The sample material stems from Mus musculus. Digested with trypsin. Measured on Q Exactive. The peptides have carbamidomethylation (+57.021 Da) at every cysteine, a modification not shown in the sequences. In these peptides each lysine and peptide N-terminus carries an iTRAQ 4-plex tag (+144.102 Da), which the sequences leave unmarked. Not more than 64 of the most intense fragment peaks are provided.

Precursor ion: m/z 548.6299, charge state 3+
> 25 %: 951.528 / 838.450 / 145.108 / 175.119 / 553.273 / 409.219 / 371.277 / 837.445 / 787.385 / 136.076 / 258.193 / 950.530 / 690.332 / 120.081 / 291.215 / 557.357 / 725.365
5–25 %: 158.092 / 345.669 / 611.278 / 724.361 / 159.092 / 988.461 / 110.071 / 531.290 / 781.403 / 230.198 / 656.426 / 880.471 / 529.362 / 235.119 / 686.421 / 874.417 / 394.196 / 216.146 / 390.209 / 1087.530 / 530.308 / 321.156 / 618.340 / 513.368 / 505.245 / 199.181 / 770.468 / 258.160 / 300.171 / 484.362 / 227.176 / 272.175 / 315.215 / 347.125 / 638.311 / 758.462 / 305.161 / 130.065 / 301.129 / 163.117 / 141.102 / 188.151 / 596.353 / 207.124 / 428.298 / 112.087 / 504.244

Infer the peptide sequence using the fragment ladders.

The neutral mass of the precursor (m/z 548.6299, 3+) is 1642.868 Da.

Series: y; read from: C-terminus; start: water plus a proton (19.018):
y1 175.119: +156.101 = R
y3 390.209: +215.090 = possibly N + T, or Q + S
y4 553.273: +163.064 = Y
y5 690.332: +137.059 = H
y6 787.385: +97.053 = P
y7 874.417: +87.032 = S
y8 988.461: +114.044 = N
y9 1087.530: +99.069 = V
From: last y ion; to: whole peptide (MH+); difference: 556.35 = a stretch of undetermined residues

Take a proton (1.007) as the start and read the b series from the N-terminus:
b1 258.193: +257.186 = L/I with the terminal +144.10
b2 371.277: +113.084 = L/I
b3 557.357: +186.080 = W
b4 656.426: +99.069 = V
b5 770.468: +114.042 = N

From these steps alone: LLWVNSPHY<gap 215.090>R. L stands for leucine or isoleucine, which have the same mass.

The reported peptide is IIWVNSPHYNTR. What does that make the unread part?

NT accounts for the 215.090 gap (calc. 215.091).
The whole peptide comes to 1642.870 Da, against 1642.868 measured.

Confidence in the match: almost certain
Peak assignments: 110.071: Imm-H; 112.087: Imm-R-NH3; 136.076: Imm-Y; 145.108: intact tag; 158.092: y1-NH3; 159.092: Imm-W; 175.119: y1; 207.124: internal PH-CO; 230.198: a1; 235.119: internal PH; 258.193: b1; 272.175: internal IW-CO; 300.171: internal IW; 301.129: internal HY; 345.669: y5^2; 371.277: b2; 390.209: y3; 394.196: y6^2; 529.362: a3; 553.273: y4; 557.357: b3; 656.426: b4; 690.332: y5; 770.468: b5; 787.385: y6; 874.417: y7; 988.461: y8; 1087.530: y9